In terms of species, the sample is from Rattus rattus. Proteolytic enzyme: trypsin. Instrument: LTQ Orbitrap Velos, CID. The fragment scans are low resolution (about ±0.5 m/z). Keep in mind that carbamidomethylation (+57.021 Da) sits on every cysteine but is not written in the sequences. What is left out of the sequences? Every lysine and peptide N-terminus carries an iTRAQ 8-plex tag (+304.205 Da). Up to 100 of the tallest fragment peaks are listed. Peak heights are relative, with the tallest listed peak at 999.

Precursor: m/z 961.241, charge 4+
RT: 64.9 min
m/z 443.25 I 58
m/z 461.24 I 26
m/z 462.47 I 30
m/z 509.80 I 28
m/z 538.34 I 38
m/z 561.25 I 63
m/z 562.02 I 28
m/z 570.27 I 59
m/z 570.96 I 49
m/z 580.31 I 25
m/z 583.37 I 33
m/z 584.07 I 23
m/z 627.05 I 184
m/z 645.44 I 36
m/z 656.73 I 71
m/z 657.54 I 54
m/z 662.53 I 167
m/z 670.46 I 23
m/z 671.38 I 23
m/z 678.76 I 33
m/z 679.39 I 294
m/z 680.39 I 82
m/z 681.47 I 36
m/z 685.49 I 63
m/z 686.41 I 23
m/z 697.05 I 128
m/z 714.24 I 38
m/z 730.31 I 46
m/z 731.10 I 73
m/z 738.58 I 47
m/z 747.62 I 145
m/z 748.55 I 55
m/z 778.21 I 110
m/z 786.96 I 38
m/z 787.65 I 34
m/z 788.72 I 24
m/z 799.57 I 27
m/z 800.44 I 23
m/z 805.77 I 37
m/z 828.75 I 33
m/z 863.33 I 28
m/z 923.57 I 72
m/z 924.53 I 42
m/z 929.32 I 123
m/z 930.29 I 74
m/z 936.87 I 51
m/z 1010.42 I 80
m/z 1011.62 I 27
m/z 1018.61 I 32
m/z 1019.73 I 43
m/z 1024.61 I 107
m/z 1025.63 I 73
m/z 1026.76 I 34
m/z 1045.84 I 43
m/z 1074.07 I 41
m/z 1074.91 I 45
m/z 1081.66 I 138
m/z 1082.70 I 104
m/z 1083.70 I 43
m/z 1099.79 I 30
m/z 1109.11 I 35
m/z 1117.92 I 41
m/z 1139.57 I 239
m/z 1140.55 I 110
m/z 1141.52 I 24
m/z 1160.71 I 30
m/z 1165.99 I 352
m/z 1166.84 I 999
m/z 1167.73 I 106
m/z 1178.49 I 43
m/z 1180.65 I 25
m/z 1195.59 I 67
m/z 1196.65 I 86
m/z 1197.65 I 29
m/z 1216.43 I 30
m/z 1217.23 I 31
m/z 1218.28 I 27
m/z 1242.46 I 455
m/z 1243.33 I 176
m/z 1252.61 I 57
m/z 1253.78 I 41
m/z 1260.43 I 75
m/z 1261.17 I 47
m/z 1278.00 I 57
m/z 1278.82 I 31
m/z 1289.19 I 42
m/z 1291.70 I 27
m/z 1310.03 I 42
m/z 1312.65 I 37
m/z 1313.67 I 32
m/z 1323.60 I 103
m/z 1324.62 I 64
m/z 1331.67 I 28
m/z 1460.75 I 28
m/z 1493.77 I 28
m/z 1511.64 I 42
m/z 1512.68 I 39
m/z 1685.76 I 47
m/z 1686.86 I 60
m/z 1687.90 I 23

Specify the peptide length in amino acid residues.
33 residues in total.

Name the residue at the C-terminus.
It is arginine (R).

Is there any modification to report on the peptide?
No modification to report.

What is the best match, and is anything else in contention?
DCVPFSELASTPSGAFFQGISFPEISARPPLGR, very strong

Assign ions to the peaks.
b2 at 580.31; b8^2+ at 627.05; b9^2+ at 662.53; b3 at 679.39; b3 13C at 680.39; y22^3+ at 778.21; b5 at 923.57; b5 13C at 924.53; b6 at 1010.42; y20^2+ at 1074.07; b7 at 1139.57; b7 13C at 1140.55; y22^2+ at 1165.99; b8 at 1252.61; b8 13C at 1253.78; b9 at 1323.60; b9 13C at 1324.62; b11 at 1511.64; b11 13C at 1512.68

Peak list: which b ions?
b2, b3, b5, b6, b7, b8, b9 and b11.

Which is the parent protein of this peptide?
Solute carrier family 25 member 3 (Tmpo, A0A8I6AFR4, Rattus norvegicus), residues 201 to 233.

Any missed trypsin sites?
Missed cleavages: none.